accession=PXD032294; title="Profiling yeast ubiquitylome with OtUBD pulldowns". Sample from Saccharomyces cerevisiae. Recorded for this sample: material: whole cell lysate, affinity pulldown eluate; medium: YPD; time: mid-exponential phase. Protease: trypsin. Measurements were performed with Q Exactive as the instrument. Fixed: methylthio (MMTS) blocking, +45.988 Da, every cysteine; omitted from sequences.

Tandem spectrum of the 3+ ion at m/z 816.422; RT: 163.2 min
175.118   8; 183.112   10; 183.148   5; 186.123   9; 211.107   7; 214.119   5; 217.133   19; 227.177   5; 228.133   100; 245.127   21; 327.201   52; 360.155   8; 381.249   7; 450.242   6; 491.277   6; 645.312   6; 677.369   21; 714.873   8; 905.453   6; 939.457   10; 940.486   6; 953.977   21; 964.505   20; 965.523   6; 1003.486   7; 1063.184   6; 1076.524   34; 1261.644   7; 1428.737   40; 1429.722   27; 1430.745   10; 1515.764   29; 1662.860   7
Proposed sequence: INVVDPFFSPAALHFDNLFQR
Certainty: 0.99
Molecular formula: C116H167N29O30 | Cleavages seen: 11 of 20 | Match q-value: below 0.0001 | Protein match: Polyphosphoinositide phosphatase (FIG4, P42837) | Species: Saccharomyces cerevisiae
Peak annotations: {"175.118": "y1", "450.242": "y3", "677.369": "y5", "939.457": "y7", "1076.524": "y8", "1428.737": "y12", "714.873": "y12²⁺", "1515.764": "y13", "905.453": "y15²⁺", "953.977": "y16²⁺", "228.133": "b2", "327.201": "b3", "211.107": "b2-NH3", "186.123": "int(NV-CO)", "214.119": "int(NV)", "217.133": "int(PF-CO)", "245.127": "int(PF)", "360.155": "int(DPF)"}